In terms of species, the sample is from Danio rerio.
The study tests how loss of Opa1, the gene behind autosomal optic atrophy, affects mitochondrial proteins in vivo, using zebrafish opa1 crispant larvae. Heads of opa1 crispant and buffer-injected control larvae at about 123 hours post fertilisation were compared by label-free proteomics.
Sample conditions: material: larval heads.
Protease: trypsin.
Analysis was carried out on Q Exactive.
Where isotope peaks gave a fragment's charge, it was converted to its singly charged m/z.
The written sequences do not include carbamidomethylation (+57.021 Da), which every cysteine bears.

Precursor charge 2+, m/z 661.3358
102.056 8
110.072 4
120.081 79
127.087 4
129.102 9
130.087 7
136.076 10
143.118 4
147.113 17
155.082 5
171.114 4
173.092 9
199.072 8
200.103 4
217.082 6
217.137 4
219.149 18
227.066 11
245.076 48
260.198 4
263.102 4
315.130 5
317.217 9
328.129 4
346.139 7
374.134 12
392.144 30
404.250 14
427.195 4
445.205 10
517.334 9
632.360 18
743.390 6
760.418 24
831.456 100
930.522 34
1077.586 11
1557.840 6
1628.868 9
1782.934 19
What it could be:
  EDFVAQDLSGLK - 99%
Mods: none | Chemical formula: C58H92N14O21 | Monoisotopic mass: 1320.6561 Da | Bonds covered: 10 of 11 | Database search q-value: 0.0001 | Measured neutral mass: 1320.657 Da | Order taken from the database: E1-D2
Fragment matches:
102.056 8 a1
110.072 4 unassigned
120.081 79 imm F
127.087 4 unassigned
129.102 9 y1-H2O
130.087 7 y1-NH3
136.076 10 unassigned
143.118 4 VA-CO internal
147.113 17 y1
155.082 5 unassigned
171.114 4 VA internal
173.092 9 unassigned
199.072 8 unassigned
200.103 4 AQ internal
217.082 6 a2
217.137 4 unassigned
219.149 18 unassigned
227.066 11 b2-H2O
245.076 48 b2
260.198 4 y2
263.102 4 DF internal
315.130 5 AQD internal
317.217 9 y3
328.129 4 unassigned
346.139 7 unassigned
374.134 12 b3-H2O
392.144 30 b3
404.250 14 y4
427.195 4 unassigned
445.205 10 unassigned
517.334 9 y5
632.360 18 y6
743.390 6 y7-NH3
760.418 24 y7
831.456 100 y8
930.522 34 y9
1077.586 11 y10
1557.840 6 unassigned
1628.868 9 unassigned
1782.934 19 unassigned